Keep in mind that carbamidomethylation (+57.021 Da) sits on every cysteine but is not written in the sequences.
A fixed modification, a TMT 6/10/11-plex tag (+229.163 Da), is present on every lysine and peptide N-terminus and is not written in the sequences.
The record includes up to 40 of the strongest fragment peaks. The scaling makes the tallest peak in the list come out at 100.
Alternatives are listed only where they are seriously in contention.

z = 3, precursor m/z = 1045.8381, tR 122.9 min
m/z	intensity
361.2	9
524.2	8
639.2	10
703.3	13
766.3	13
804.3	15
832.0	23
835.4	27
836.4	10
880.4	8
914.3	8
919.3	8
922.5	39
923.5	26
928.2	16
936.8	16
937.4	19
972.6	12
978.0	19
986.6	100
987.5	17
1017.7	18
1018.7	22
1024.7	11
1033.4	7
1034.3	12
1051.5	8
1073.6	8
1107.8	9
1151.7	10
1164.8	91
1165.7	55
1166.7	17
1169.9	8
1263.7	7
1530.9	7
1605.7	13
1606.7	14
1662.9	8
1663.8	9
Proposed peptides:
- SPM(ox)AATN(deam)GAGEEDQGPLVIESPVDYSVR, 0.80
- SPM(ox)AATNGAGEEDQ(deam)GPLVIESPVDYSVR, 0.05
Same sequence; the site is what is uncertain.
Organism: Paratrimastix pyriformis
Observed mass: 3134.492 Da
Fragment assignments (first sequence): 361.2 is y3, 524.2 is y4, 639.2 is y5, 703.3 is b5, 766.3 is y14++, 804.3 is b6, 832.0 is b15++, 835.4 is y7, 836.4 is y7 isotope, 880.4 is b16++, 919.3 is b7, 922.5 is y8, 923.5 is y8 isotope, 937.4 is b17++, 986.6 is b18++, 1033.4 is y9-H2O, 1034.3 is b19-H2O++, 1051.5 is y9, 1107.8 is b20++, 1164.8 is y10, 1165.7 is y10 isotope, 1263.7 is y11, 1530.9 is y14, 1605.7 is b14, 1606.7 is b14 isotope

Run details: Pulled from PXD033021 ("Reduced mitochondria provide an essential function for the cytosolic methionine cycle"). The biological source of the sample is Paratrimastix pyriformis. Sample details: material: cells; tmt channels: differential centrifugation subcellular fractions (LOPIT). The protein sample was treated with trypsin for digestion. Mass spectrometer Orbitrap Fusion, fragmentation CID. Expect fragment mass errors of up to 0.5 m/z.